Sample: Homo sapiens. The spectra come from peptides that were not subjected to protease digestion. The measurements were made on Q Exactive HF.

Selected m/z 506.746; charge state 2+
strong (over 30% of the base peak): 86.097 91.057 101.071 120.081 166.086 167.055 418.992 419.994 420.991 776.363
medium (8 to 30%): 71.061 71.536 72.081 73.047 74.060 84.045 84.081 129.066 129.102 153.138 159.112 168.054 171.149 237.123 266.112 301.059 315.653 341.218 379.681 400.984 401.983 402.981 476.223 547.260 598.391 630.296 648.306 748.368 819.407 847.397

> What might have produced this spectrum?
GRFDATQAF - 0.98

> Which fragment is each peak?
  74.060 Imm-T
  84.045 Imm-Q-NH3
  101.071 Imm-Q
  120.081 Imm-F
  166.086 y1
  237.123 y2
  315.653 b6-H2O²⁺
  379.681 b7-H2O²⁺
  476.223 b4
  547.260 b5
  630.296 b6-H2O
  648.306 b6
  748.368 a7
  776.363 b7
  819.407 a8
  847.397 b8

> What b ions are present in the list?
b4, b5, b6, b7 and b8.